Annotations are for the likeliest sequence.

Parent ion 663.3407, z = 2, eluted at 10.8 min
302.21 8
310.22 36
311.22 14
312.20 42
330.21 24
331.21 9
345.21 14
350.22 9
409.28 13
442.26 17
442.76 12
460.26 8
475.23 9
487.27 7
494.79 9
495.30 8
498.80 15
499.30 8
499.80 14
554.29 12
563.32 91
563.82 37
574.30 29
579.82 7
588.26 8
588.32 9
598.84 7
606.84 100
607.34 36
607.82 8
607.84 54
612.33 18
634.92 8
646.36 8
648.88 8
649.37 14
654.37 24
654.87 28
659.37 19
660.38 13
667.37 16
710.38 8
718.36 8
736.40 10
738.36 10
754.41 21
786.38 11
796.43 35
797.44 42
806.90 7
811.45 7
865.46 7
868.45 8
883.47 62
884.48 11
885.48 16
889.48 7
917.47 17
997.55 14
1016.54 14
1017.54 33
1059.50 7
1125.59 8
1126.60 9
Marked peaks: 302.21 a(3), 310.22 y(2), 312.20 b(3)-H2O, 330.21 b(3), 409.28 y(3), 442.26 y(7)²⁺, 498.80 y(8)²⁺, 554.29 y(4)-H2O, 563.32 y(9)²⁺, 606.84 y(10)²⁺, 649.37 b(6)-H2O, 654.37 precursor-H2O²⁺, 659.37 y(5), 667.37 b(6), 736.40 b(7)-H2O, 754.41 b(7), 796.43 y(6), 865.46 y(7)-H2O, 883.47 y(7), 884.48 y(7) 13C, 889.48 a(8), 917.47 b(8), 1016.54 b(9), 1125.59 y(9)
Candidate sequences:
  LSEISHSYVYK (0.99)
Monoisotopic mass: 1324.6663 Da; Backbone bonds with an ion: 9 of 10; Taxon: Saccharomyces cerevisiae; Order not shown by the fragments: Y10-K11

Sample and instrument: The sample was taken from Saccharomyces cerevisiae. Experimental condition: strain: BY4741; material: isolated vacuoles; genotype: vps35 deletion; time: stationary phase. The sample was digested using trypsin. Expect fragment mass errors of up to 0.5 m/z.